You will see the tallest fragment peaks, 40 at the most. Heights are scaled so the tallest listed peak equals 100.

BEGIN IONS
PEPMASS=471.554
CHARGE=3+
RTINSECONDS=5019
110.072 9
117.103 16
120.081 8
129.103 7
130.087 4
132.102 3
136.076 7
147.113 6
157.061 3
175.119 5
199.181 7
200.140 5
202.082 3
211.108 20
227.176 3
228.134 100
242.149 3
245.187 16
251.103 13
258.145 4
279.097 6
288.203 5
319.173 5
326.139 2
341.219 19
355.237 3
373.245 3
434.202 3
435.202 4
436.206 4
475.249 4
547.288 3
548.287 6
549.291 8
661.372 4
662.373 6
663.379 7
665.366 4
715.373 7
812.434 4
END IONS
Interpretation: SNMMHFGGYIQK
Assignment confidence: fairly high
Formula: C62H93N17O17S2 | Cleavages seen: 5 of 11 | Source protein: Troponin T, cardiac muscle (TNNT2, P45379) | Species: Homo sapiens | Neutral mass: 1411.640 Da | Termini: one end was not made by the enzyme | Order not fixed by the main ion series: S1-N2, G7-Q11
Marked peaks:
ion	m/z
immonium H	110.072
immonium F	120.081
immonium Y	136.076
y1-H2O	129.103
y1	147.113
y2-NH3	258.145
y1-NH3	130.087
y8²⁺	475.249
y6	665.366
y7	812.434
b2	202.082

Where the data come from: The sample was taken from Homo sapiens. Experimental condition: run type: pooled QC; method: Q Exactive HF-X, label-free data-dependent acquisition, unfractionated. Proteolysis was carried out with trypsin. Tandem mass spectra were obtained by HCD.